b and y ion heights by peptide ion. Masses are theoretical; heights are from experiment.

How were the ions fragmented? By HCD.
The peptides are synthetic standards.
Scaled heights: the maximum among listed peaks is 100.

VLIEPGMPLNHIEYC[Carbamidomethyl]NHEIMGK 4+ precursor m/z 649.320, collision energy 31
147.113 8 y1
204.134 17 y2
213.160 85 b2
326.244 16 b3
335.175 19 y3
357.684 3 y6 2+
414.705 2 y7 2+
448.259 11 y4
455.286 7 b4
494.721 2 y8 2+
548.913 1 y13 3+
576.252 6 y9 2+
577.301 9 y5
618.959 34 y15 3+
640.774 5 y10 2+
662.639 6 y16 3+
681.646 4 y17 3+
697.316 7 y11 2+
713.997 66 y18 3+
765.845 8 y12 2+
822.867 11 y13 2+
828.403 5 y7
879.409 6 y14 2+
927.935 100 y15 2+
988.434 5 y8
993.455 6 y16 2+
1021.966 21 y17 2+
1070.492 26 y18 2+
1151.497 9 y9
1280.540 15 y10
1393.624 7 y11
1530.683 3 y12

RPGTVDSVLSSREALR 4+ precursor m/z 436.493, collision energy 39
175.119 100 y1
254.161 15 b2
288.203 6 y2
311.182 9 y8 3+
311.183 9 b3
359.240 10 y3
366.212 4 y6 2+
409.728 34 y7 2+
412.230 33 b4
466.270 71 y8 2+
488.283 12 y4
497.270 3 y14 3+
511.299 8 b5
515.804 11 y9 2+
559.320 32 y10 2+
616.833 28 y11 2+
626.326 24 b6
666.367 5 y12 2+
713.358 13 b7
812.426 3 b8

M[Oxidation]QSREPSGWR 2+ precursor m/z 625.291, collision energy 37
175.119 66 y1
276.101 6 b2
301.656 4 y5 2+
418.220 8 y3
444.228 8 y7 2+
487.744 8 y8 2+
505.252 6 y4
519.234 5 b4
551.773 27 y9 2+
602.305 100 y5
648.277 6 b5
731.347 30 y6
889.383 8 b8
1075.463 5 b9

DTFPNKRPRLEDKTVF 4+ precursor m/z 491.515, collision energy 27
166.086 16 y1
217.082 13 b2
265.155 2 y2
452.246 1 b11 3+
463.605 1 y11 3+
478.751 1 b8 2+
501.619 1 y12 3+
533.970 74 y13 3+
566.969 1 b14 3+
582.993 100 y14 3+
599.992 7 b15 3+
616.676 9 y15 3+
799.426 1 b13 2+
800.452 1 y13 2+
849.950 1 b14 2+